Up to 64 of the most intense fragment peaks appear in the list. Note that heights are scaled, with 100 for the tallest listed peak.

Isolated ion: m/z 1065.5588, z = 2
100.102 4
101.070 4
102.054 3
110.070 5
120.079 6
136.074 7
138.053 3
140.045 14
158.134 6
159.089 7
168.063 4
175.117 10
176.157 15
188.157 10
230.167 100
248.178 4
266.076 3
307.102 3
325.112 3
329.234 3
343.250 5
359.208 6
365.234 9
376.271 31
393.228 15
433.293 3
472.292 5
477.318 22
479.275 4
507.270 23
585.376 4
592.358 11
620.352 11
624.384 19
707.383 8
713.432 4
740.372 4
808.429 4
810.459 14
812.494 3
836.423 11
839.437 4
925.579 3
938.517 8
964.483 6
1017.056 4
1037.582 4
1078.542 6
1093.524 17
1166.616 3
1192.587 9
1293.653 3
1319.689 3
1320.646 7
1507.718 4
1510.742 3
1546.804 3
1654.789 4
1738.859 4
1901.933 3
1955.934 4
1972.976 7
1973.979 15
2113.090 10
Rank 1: (tmt)-YNLSEQEVQWFTK(tmt) (99%)
Modified residues: a TMT 6/10/11-plex tag on the N-terminus and a TMT 6/10/11-plex tag on K13
Elemental formula: C93[13C]8H150N20[15N]2O28
Calculated mass: 2129.1199 Da
Precursor error: -7.9 ppm
Share of listed intensity explained: 65%
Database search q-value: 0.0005
Protein's organism: Nematostella vectensis
Order not fixed by the main ion series: none
Fragment matches: imm(Q) (101.07); imm(E) (102.05); imm(F) (120.08); imm(Y) (136.07); imm(W) (159.09); intact tag (230.17); a1 (365.23); y1 (376.27); b1 (393.23); y2 (477.32); a2 (479.28); b2 (507.27); a3 (592.36); b3 (620.35); y3 (624.38); b4 (707.38); a5 (808.43); y4 (810.46); b5 (836.42); y5 (938.52); b6 (964.48); y6 (1037.58); b7 (1093.52); y7 (1166.62); b8 (1192.59); b9 (1320.65); y10 (1510.74)

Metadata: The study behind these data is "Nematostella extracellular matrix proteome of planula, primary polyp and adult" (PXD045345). Derived from Nematostella vectensis. Sample details: material: decellularized mesoglea (extracellular matrix). Cleavage enzyme: trypsin. MS instrument: Q Exactive.